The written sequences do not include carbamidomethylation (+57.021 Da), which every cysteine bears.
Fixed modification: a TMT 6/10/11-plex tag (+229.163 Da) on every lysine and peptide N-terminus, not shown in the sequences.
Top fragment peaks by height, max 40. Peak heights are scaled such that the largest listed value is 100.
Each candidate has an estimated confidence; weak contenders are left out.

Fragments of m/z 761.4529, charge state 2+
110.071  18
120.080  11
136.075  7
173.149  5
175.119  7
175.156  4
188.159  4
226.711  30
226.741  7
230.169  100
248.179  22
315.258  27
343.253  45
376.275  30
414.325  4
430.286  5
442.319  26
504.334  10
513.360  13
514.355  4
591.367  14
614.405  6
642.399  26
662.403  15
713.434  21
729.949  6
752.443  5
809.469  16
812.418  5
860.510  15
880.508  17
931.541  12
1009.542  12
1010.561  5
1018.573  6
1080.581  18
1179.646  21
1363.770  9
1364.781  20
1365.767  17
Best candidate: IVAEAFASQK (firm, 99%)
Mods: only the fixed ones | Molecular formula: C64[13C]8H118N14[15N]2O19 | Calculated monoisotopic mass: 1520.8968 Da | Error: -3.7 ppm | Bonds covered: 9 of 9 | Precursor neutral mass: 1520.891 Da
Interpreted peaks: y1 = 376.275, y2 = 504.334, y3 = 591.367, y4 = 662.403, y5 = 809.469, y6 = 880.508, y7 = 1009.542, y8 = 1080.581, y9 = 1179.646, b1 = 343.253, b2 = 442.319, b3 = 513.360, b4 = 642.399, b5 = 713.434, b6 = 860.510, b7 = 931.541, b8 = 1018.573, a1 = 315.258, a2 = 414.325, a4 = 614.405, precursor-H2O^2 = 752.443, imm. F = 120.080, tag ion = 230.169, b3 M+1 = 514.355, y7 M+1 = 1010.561

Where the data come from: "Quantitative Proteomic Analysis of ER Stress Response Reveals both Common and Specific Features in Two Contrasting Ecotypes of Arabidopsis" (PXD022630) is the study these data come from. Biological source: Arabidopsis thaliana. Sample conditions: material: whole seedlings. Enzymatic digestion was performed using trypsin. Instrument: Q Exactive (fragmentation by HCD).